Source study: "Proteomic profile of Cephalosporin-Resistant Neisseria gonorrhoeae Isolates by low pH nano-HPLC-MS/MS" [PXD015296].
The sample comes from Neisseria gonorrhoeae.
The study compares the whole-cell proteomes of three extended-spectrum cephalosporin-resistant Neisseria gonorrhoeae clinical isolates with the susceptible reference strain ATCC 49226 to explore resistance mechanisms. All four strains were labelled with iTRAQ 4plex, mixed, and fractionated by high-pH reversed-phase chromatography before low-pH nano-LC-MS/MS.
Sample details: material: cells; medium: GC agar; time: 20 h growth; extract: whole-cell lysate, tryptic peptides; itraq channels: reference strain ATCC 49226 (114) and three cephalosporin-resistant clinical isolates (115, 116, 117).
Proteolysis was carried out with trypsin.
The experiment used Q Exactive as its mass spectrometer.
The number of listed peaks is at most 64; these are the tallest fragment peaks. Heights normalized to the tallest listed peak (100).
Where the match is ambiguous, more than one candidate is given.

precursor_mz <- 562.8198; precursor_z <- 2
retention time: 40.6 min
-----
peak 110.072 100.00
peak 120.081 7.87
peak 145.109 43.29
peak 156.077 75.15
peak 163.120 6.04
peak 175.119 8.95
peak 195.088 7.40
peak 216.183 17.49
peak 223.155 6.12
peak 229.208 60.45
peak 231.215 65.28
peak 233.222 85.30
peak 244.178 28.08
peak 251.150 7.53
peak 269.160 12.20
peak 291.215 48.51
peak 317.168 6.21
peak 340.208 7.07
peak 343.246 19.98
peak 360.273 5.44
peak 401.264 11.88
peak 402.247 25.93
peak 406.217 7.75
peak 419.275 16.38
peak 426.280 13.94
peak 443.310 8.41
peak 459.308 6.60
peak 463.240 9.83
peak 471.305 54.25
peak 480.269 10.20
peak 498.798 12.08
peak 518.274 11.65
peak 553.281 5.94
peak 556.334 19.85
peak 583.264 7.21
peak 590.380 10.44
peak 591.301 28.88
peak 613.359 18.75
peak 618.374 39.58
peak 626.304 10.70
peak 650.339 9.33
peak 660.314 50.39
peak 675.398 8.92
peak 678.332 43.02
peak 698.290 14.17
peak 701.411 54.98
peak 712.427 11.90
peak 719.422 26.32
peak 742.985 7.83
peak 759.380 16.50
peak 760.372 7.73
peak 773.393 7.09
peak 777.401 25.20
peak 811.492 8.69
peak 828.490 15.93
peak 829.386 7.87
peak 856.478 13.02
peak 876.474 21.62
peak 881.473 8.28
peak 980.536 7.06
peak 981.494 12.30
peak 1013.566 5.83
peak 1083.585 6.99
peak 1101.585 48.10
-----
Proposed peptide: [iTRAQ4plex]-VVQFTHIH
How sure: near certain
PTMs: an iTRAQ 4-plex tag on the N-terminus | Chemical formula: C50[13C]3H81N14[15N]O12 | Share of listed intensity explained: 39% | Cleavages seen: 7 of 7 | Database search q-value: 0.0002
Peaks accounted for:
  110.072 immonium H
  156.077 y1+
  701.411 b5-H2O+
  471.305 b3+
  145.109 tag ion
  618.374 b4+
  244.178 b1+
  719.422 b5+
  343.246 b2+
  216.183 a1+
  828.490 a6+
  856.478 b6+
  269.160 y2+
  590.380 a4+
  443.310 a3+
  120.081 immonium F
  406.217 y3+
  251.150 y2-H2O+
Further peaks fit a co-eluting peptide: [iTRAQ4plex]-FNGQSVVVVGHQK[iTRAQ4plex] (3+), giving y1+ 291.215, y2+ 419.275, b3+ 463.240, y3+ 556.334, b4+ 591.301, b5+ 678.332, y5+ 712.427, b6+ 777.401, y6+ 811.492, b7+ 876.474